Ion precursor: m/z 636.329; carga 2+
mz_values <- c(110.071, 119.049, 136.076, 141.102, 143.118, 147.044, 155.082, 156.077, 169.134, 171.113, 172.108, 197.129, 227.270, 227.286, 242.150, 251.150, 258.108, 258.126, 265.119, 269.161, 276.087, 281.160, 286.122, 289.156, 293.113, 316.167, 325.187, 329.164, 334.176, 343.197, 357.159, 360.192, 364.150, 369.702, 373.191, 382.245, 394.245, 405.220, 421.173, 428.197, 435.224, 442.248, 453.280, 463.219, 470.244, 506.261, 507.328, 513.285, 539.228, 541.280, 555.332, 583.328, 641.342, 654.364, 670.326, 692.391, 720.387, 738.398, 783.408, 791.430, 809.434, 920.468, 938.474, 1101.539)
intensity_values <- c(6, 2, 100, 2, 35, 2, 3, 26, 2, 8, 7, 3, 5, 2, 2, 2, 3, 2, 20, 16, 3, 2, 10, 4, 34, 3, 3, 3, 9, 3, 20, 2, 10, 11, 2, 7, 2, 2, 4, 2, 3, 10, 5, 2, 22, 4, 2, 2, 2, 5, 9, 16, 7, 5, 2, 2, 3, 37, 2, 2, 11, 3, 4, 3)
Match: GIYEAPGMALLH (0.99)
PTMs: none
Molecular formula: C58H90N14O16S
Explained intensity: 81%
Precursor neutral mass: 1270.643 Da
Annotation: 110.07 immonium H, 136.08 immonium Y, 143.12 a2, 155.08 internal PG, 156.08 y1, 171.11 b2, 251.15 y2-18, 265.12 internal YE-28, 269.16 y2, 286.12 internal PGM, 293.11 internal YE, 316.17 b3-18, 334.18 b3, 357.16 internal APGM, 364.15 internal YEA, 369.70 y7^2+, 373.19 internal GMAL, 382.25 y3, 405.22 y8^2+, 435.22 a4, 453.28 y4, 463.22 b4, 470.24 internal PGMAL, 583.33 internal PGMALL, 641.34 y6, 670.33 b7-18, 738.40 y7, 809.43 y8, 920.47 y9-18, 938.47 y9, 1101.54 y10

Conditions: Peptides were generated by digestion with trypsin. MS/MS fragmentation: HCD.